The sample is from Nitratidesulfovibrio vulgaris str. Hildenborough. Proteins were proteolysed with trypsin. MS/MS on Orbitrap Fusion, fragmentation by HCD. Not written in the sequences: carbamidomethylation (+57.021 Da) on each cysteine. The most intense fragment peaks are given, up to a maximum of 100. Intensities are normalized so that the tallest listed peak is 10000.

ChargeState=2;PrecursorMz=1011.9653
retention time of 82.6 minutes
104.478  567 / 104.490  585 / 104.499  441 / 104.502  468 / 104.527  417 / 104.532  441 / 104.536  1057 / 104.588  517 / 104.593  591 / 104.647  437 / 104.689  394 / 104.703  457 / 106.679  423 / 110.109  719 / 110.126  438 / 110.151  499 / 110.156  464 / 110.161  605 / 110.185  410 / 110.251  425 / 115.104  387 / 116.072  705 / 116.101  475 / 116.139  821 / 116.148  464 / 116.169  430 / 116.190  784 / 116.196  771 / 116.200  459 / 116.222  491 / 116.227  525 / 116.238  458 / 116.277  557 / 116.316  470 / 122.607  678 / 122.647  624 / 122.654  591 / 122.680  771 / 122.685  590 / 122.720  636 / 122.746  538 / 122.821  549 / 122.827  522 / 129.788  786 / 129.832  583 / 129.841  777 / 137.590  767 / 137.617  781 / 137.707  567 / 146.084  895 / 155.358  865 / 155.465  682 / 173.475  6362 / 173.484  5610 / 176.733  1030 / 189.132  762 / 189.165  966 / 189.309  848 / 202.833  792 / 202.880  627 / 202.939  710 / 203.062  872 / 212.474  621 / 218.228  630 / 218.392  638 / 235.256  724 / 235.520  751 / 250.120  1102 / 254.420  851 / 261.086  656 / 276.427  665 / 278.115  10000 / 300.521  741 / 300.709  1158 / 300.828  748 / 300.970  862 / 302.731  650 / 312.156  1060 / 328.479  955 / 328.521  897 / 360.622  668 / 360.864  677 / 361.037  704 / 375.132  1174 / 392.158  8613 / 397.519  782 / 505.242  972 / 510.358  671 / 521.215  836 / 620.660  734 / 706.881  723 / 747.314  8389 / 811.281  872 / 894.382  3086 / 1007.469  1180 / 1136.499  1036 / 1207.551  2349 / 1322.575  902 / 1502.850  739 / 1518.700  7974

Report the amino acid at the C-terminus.
R, arginine.

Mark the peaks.
a2 (250.120) | b2-NH3 (261.086) | b2 (278.115) | internal PVD (312.156) | b3-NH3 (375.132) | b3 (392.158) | b4 (505.242) | y4 (521.215) | y6 (747.314) | y7 (894.382) | y8 (1007.469) | y9 (1136.499) | y10 (1207.551) | y11 (1322.575) | y13 (1518.700)

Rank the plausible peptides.
NYNLPVDAELFPEGCER (prob. 99%)

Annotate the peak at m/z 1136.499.
Identity of m/z 1136.499: y9 - the last 9 residues (ELFPEGCER), charge 1+.